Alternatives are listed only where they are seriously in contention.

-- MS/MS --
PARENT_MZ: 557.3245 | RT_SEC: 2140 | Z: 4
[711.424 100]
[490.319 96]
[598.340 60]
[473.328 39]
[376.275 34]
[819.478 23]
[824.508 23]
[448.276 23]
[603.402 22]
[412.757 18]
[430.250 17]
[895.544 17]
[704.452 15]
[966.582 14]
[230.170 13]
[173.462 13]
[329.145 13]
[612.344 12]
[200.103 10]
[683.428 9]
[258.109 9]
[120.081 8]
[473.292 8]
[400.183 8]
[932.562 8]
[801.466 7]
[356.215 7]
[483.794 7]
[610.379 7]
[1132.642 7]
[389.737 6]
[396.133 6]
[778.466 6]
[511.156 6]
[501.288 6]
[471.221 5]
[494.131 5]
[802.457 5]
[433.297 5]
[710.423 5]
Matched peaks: 200.103 (int AQ) | 230.170 (intact tag) | 258.109 (int QE) | 329.145 (int AQE) | 376.275 (y1) | 400.183 (int AAQE) | 430.250 (b2) | 473.292 (y2-NH3) | 490.319 (y2) | 598.340 (b4) | 603.402 (y3) | 683.428 (a5) | 704.452 (y4) | 711.424 (b5) | 801.466 (y5-H2O) | 802.457 (y5-NH3) | 819.478 (y5) | 824.508 (b6) | 895.544 (b7) | 932.562 (y6) | 966.582 (b8) | 1132.642 (y8)
Peptide: [TMT6plex]-AEPALLAAQEALDTLNK[TMT6plex] (99%)
Modified residues: a TMT 6/10/11-plex tag on the N-terminus and a TMT 6/10/11-plex tag on K17; Theoretical neutral mass: 2225.2673 Da; Organism: Homo sapiens; Order not fixed by the main ion series: A1-E2, P3-A4, E10-A11

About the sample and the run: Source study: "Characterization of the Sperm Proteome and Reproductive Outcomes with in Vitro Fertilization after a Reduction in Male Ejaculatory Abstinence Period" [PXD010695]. Source organism: Homo sapiens. Digestion enzyme: trypsin. The instrument was Orbitrap Fusion, and the fragmentation method was HCD.